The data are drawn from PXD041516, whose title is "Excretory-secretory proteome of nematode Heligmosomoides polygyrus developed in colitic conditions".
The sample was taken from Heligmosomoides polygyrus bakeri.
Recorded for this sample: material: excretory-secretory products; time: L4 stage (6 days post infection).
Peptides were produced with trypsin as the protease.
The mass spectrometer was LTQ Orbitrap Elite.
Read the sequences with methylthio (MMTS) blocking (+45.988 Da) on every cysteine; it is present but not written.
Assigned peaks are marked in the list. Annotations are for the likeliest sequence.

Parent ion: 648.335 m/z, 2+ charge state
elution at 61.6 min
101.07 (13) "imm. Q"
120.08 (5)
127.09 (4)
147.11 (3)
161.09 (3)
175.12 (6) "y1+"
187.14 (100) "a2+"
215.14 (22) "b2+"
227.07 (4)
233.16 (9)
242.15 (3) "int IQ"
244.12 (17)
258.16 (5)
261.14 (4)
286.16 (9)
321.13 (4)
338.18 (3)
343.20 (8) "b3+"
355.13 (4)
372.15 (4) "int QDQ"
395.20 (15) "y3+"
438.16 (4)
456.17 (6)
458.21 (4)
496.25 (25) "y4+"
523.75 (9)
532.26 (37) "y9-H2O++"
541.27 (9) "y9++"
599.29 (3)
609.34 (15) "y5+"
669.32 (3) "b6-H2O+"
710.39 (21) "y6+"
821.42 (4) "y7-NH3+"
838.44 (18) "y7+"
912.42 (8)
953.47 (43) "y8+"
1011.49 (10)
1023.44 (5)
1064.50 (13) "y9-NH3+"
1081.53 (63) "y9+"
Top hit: TIQDQTLTGYR
Confidence in the match: secure, 99%
Mods: none | Molecular formula: C55H90N16O20 | Calculated mass: 1294.6517 Da | Backbone bonds with an ion: 8 of 10 | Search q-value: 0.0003 | Protein: Zinc metalloproteinase (HPBE_LOCUS23422, A0A183GL53) | Position in protein: 402-412 | Organism: Heligmosomoides polygyrus | Observed mass: 1294.655 Da